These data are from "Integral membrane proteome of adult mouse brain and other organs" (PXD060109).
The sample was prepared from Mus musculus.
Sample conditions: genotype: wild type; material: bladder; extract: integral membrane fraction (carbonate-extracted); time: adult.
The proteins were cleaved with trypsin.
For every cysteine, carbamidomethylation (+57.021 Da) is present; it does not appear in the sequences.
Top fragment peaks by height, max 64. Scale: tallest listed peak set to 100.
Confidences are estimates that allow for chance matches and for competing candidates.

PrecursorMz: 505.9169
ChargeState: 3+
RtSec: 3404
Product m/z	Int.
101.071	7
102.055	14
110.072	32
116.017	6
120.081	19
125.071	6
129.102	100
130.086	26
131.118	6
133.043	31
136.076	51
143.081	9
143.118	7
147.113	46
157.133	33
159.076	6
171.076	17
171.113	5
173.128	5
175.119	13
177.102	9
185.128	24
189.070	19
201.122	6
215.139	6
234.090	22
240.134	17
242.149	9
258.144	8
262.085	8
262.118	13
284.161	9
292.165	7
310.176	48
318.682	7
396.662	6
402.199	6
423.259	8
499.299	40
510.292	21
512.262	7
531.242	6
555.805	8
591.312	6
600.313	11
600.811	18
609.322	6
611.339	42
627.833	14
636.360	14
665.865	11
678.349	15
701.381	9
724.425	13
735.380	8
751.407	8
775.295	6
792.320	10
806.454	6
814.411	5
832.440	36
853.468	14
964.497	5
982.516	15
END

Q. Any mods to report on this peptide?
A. No reportable modification.

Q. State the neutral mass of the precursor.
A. 1514.729 Da; that is (m/z − 1.00728) times 3.

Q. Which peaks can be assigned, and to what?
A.
y1-H2O	129.102
imm(Y)	136.076
y2	310.176
y1	147.113
y5	611.339
a1	133.043
y1-NH3	130.086
a2	234.090
y4	510.292
y12++	678.349
y8	982.516
imm(E)	102.055
y11++	627.833
y7	853.468
y6	724.425
b7	792.320
y3	423.259
b2	262.085
y9++	555.805
y2-H2O	292.165
b7-NH3	775.295
int. GSKE	402.199
b7++	396.662
y8-H2O	964.497

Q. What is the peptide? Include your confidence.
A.
* CTGSKEEITSIYK (confidence 99%)

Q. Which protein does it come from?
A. GPI inositol-deacylase (Pgap1, Q3UUQ7), residues 513 to 525.

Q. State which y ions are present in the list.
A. y1, y2, y3, y4, y5, y6, y7, y8, y9, y11 and y12.